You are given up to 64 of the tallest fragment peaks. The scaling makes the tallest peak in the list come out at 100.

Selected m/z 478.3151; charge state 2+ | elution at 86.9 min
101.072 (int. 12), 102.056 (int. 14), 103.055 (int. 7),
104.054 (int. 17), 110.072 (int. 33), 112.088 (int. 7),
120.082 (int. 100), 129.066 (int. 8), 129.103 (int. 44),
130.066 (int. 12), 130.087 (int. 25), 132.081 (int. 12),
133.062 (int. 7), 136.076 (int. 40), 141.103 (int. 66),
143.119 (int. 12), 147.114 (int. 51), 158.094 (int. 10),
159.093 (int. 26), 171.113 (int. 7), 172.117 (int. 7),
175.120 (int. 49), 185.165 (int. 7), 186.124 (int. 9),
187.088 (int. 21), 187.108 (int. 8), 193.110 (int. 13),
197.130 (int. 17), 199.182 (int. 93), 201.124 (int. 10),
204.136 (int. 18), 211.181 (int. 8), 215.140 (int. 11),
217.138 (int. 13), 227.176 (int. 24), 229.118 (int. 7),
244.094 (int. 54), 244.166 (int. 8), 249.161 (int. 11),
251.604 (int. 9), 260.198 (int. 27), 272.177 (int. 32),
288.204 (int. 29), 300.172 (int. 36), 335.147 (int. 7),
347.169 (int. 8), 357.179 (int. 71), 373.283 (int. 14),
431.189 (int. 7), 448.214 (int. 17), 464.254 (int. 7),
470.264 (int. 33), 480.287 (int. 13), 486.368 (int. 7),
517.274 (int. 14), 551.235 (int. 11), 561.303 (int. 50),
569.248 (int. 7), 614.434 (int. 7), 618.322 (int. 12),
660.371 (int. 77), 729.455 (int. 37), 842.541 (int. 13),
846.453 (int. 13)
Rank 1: LIDQLIIK
Probability: 99%
Mods: none | Share of listed intensity explained: 31% | Protein match: mRNA 3'-end-processing protein RNA14 (RNA14, Q5AM44) | Protein positions: 36-43 | Residues whose order the peaks leave open: none
Assignments:
101.072 (int. 12) "imm. Q", 102.056 (int. 14) "?", 103.055 (int. 7) "?",
104.054 (int. 17) "?", 110.072 (int. 33) "?", 112.088 (int. 7) "?",
120.082 (int. 100) "?", 129.066 (int. 8) "?", 129.103 (int. 44) "y1-H2O",
130.066 (int. 12) "?", 130.087 (int. 25) "y1-NH3", 132.081 (int. 12) "?",
133.062 (int. 7) "?", 136.076 (int. 40) "?", 141.103 (int. 66) "?",
143.119 (int. 12) "?", 147.114 (int. 51) "y1", 158.094 (int. 10) "?",
159.093 (int. 26) "?", 171.113 (int. 7) "?", 172.117 (int. 7) "?",
175.120 (int. 49) "?", 185.165 (int. 7) "?", 186.124 (int. 9) "?",
187.088 (int. 21) "?", 187.108 (int. 8) "?", 193.110 (int. 13) "?",
197.130 (int. 17) "?", 199.182 (int. 93) "a2", 201.124 (int. 10) "?",
204.136 (int. 18) "?", 211.181 (int. 8) "?", 215.140 (int. 11) "?",
217.138 (int. 13) "?", 227.176 (int. 24) "b2", 229.118 (int. 7) "?",
244.094 (int. 54) "?", 244.166 (int. 8) "?", 249.161 (int. 11) "?",
251.604 (int. 9) "?", 260.198 (int. 27) "y2", 272.177 (int. 32) "?",
288.204 (int. 29) "?", 300.172 (int. 36) "?", 335.147 (int. 7) "?",
347.169 (int. 8) "?", 357.179 (int. 71) "int. IDQ", 373.283 (int. 14) "y3",
431.189 (int. 7) "?", 448.214 (int. 17) "?", 464.254 (int. 7) "?",
470.264 (int. 33) "b4", 480.287 (int. 13) "?", 486.368 (int. 7) "y4",
517.274 (int. 14) "?", 551.235 (int. 11) "?", 561.303 (int. 50) "?",
569.248 (int. 7) "?", 614.434 (int. 7) "y5", 618.322 (int. 12) "?",
660.371 (int. 77) "?", 729.455 (int. 37) "y6", 842.541 (int. 13) "y7",
846.453 (int. 13) "?"

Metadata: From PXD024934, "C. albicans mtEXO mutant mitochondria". organism=Candida albicans. Recorded for this sample: material: isolated mitochondria; extract: FASP trypsin digest. Proteins were cut into peptides with trypsin. How were the spectra acquired? On LTQ Orbitrap Elite, using HCD.